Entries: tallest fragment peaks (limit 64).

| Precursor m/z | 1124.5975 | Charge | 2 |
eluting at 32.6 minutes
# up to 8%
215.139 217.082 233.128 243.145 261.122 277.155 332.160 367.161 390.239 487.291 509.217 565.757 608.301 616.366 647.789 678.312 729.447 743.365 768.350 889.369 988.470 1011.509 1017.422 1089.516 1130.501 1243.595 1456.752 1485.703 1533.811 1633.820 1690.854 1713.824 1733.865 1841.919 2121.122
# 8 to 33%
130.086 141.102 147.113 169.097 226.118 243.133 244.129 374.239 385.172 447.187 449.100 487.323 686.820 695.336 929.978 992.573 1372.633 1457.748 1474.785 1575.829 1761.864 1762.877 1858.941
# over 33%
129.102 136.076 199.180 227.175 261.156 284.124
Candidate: LLYPADTPVGNDQLLEILNK plus a sodium ion in place of a proton (+21.982 Da), site not determined (0.90)
Source protein: Periostin (POSTN, Q15063) | Location: 627-646 | Taxon: Homo sapiens | Measured neutral mass: 2247.180 Da
Identified fragments:
- 129.102: y(1)-H2O
- 130.086: y(1)-NH3
- 136.076: imm Y
- 141.102: int. PA-CO
- 147.113: y(1)
- 169.097: int. PA
- 199.180: a(2)
- 215.139: int. LE-CO
- 217.082: int. DT
- 227.175: b(2)
- 233.128: int. YP-CO
- 243.133: int. LE
- 243.145: y(2)-H2O
- 244.129: y(2)-NH3
- 261.122: int. YP
- 261.156: y(2)
- 277.155: int. LY
- 284.124: int. PAD
- 332.160: int. YPA
- 374.239: y(3)
- 385.172: int. PADT
- 390.239: b(3)
- 447.187: int. YPAD
- 487.291: b(4)
- 487.323: y(4)
- 616.366: y(5)
- 729.447: y(6)
- 929.978: y(17)++
- 1011.509: y(18)++
- 1457.748: y(13)-NH3
- 1474.785: y(13)
- 1575.829: y(14)
- 1690.854: y(15)
- 1733.865: a(16)
- 1761.864: b(16)
- 1762.877: b(16) iso1
- 1841.919: y(17)-NH3
- 1858.941: y(17)

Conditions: Organism of origin: Homo sapiens. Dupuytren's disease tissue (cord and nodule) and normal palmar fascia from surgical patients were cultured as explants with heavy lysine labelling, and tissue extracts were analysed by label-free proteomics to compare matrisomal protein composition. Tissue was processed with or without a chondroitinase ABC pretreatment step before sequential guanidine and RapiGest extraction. Sample details: material: Dupuytren's nodule explant tissue; clinical group: Dupuytren's disease. Cleavage enzyme: trypsin. What were the spectra measured on? Q Exactive.